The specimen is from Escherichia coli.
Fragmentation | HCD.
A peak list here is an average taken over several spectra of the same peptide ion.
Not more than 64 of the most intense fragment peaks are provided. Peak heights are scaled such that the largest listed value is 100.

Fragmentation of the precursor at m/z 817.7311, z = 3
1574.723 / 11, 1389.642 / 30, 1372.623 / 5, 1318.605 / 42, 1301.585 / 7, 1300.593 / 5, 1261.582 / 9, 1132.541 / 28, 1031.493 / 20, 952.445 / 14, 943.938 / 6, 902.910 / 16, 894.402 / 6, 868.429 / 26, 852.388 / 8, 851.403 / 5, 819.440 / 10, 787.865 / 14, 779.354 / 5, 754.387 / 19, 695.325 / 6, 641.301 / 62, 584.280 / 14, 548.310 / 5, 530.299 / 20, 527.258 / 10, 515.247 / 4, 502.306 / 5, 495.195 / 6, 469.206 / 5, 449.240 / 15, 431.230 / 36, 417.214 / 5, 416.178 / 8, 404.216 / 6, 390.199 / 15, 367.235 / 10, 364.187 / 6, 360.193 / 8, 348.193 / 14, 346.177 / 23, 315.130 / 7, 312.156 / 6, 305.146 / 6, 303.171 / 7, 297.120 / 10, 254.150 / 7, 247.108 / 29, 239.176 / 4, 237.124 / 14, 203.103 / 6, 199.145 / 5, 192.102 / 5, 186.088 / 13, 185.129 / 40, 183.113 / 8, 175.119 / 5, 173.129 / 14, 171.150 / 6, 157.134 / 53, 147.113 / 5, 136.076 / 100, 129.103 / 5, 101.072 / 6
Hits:
- ALYTVVTEGQAGETYNIGGHNEK	99%
PTMs: none
Identified fragments: immonium Q 101.072, y1-18 129.103, immonium Y 136.076, y1 147.113, a2 157.134, internal VV-28 171.150, b2 185.129, internal GQ 186.088, internal VV 199.145, internal EGQ-18 297.120, internal EGQ 315.130, internal YTV-18 346.177, b3 348.193, internal YTV 364.187, y3 390.199, internal TEGQ 416.178, b4-18 431.230, b4 449.240, y4 527.258, b5-18 530.299, b5 548.310, y5 584.280, y6 641.301, y13^2+ 695.325, y7 754.387, y15-17^2+ 779.354, y15^2+ 787.865, y8-17 851.403, y16^2+ 852.388, y8 868.429, y17-17^2+ 894.402, y17^2+ 902.910, y18-17^2+ 943.938, y18^2+ 952.445, y9 1031.493, y10 1132.541, y11 1261.582, y12-18 1300.593, y12-17 1301.585, y12 1318.605, y13-17 1372.623, y13 1389.642, y15 1574.723